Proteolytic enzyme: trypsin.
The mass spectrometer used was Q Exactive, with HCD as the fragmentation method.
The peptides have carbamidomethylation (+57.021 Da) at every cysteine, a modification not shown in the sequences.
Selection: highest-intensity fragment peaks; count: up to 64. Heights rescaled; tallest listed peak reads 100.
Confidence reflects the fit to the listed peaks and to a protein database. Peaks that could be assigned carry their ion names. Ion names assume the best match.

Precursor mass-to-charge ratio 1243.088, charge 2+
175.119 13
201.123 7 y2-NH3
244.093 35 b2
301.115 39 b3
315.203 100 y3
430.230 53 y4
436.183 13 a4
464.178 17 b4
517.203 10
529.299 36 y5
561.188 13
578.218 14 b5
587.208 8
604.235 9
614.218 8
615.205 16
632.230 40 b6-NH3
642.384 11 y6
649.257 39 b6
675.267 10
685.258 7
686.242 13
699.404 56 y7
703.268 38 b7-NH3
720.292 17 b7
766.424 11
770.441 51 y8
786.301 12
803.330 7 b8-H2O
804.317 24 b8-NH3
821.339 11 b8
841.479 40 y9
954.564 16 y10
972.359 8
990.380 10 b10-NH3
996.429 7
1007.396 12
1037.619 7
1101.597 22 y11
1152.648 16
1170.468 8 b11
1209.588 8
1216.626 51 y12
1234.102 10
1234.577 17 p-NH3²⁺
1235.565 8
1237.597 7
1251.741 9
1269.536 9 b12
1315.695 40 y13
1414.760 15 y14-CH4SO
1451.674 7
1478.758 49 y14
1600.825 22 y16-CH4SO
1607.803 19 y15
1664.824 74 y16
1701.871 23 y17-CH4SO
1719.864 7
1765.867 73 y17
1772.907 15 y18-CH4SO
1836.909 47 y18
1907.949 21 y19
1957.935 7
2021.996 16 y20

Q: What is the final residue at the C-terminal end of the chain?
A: Lysine, written K.

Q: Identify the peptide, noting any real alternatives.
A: NEGYNAATGEYVDM(ox)LAAGIVDPAK
Confidence: high, 99%

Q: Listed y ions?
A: y3, y4, y5, y6, y7, y8, y9, y10, y11, y12, y13, y14, y15, y16, y17, y18, y19 and y20.